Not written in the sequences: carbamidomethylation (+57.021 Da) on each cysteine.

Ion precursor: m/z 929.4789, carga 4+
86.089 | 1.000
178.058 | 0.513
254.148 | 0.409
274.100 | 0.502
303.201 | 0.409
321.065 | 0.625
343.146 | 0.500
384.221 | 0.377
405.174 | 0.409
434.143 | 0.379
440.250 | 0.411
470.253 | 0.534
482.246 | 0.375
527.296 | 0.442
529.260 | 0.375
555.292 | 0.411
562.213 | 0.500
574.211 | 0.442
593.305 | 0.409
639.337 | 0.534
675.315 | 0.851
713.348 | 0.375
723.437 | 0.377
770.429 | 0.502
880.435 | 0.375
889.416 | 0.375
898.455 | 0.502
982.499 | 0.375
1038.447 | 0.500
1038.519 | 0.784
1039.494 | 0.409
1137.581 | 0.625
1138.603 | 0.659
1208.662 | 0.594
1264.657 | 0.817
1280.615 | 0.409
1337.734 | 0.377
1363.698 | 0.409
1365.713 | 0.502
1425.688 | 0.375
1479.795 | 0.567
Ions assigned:
ion	m/z
y3	303.201
b2	321.065
b3	434.143
b4	562.213
b12 2+	713.348
b7	889.416
b15 2+	898.455
y10	1137.581
b12	1425.688
Candidate: CCLQLITDRPPAIQEELDLIQAVGCLEEFGVK
Conf.: 60%
Close rivals: none of these - 40%
Measured neutral mass: 3713.886 Da

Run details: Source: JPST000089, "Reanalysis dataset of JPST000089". The material is from Homo sapiens. Conditions of this sample: strain: TIG-120; material: dermal fibroblast cells. Protein cleavage by trypsin. The mass spectrometer used for acquisition was TripleTOF 5600.